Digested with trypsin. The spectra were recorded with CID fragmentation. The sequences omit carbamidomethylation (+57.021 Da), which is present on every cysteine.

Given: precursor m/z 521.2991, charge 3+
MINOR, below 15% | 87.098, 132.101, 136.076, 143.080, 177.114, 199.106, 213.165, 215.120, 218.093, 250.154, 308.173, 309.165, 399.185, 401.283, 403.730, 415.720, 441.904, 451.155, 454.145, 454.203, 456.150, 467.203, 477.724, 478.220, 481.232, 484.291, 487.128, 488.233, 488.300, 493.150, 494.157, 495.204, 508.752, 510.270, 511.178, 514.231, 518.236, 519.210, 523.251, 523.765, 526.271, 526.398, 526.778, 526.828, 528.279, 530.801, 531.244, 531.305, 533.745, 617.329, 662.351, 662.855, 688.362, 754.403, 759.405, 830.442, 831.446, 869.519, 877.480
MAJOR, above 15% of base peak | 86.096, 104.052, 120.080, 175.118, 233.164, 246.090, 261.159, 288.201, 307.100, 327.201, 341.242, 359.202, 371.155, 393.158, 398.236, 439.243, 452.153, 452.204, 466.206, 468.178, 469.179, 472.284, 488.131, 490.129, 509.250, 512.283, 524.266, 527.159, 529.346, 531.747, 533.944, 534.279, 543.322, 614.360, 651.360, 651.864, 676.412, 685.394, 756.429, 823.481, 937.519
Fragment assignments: [(86.096, "imm L/I"), (120.080, "imm F"), (175.118, "y1"), (233.164, "a2"), (261.159, "b2"), (327.201, "int LAAA"), (359.202, "y3"), (472.284, "y4"), (543.322, "y5"), (614.360, "y6"), (617.329, "int PTFSLA"), (651.360, "y13^2"), (651.864, "y13^2 M+1"), (685.394, "y7"), (756.429, "y8"), (869.519, "y9"), (877.480, "b8")]
Top hit: FLPTFSLAAAALPSR
Match probability: 0.99
Lower-ranked matches: none in contention
Mods: none | Formula: C74H116N18O19 | Error: +5.8 ppm | Intensity explained: 33% | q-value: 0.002 | Residues the ladder does not order: F1-L2, P3-S6, P13-S14